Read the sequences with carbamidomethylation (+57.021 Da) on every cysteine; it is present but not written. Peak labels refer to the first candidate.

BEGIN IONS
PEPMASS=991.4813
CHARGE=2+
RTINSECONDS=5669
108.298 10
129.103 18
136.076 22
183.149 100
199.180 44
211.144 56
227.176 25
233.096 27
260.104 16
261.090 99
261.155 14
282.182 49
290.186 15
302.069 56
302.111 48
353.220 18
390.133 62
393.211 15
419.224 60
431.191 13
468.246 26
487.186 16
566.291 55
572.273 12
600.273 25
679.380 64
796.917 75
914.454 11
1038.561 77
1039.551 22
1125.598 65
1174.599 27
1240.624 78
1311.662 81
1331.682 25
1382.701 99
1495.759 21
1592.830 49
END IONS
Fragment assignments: y2 +NK 261.155 | y4 +SA 419.224 | y5 +F 566.291 | y6 +L 679.380 | y9 +PYV 1038.561 | y10 +S 1125.598 | y11 +D 1240.624 | y12 +A 1311.662 | y13 +A 1382.701 | y14 +I 1495.759 | y15 +P 1592.830 | y15 2+ 796.917 | b2 +ME 261.090 | b3 +E 390.133 | b4 +P 487.186 | b5 +I 600.273 | y1-H2O 129.103 | a2 233.096 | a5 572.273 | int. PI-CO 183.149 | int. PI 211.144 | int. PIA 282.182 | int. PIAA 353.220 | int. PIAAD 468.246 | imm. Y 136.076
Best match: MEEPIAADSPYVLFSANK
Assignment confidence: 99%
Modifications: none; Chemical formula: C89H136N20O29S; Calculated monoisotopic mass: 1980.9503 Da; Error: -1.1 ppm

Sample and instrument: Sample from Arabidopsis thaliana. For digestion, trypsin was used. Acquisition: HCD on Q Exactive HF.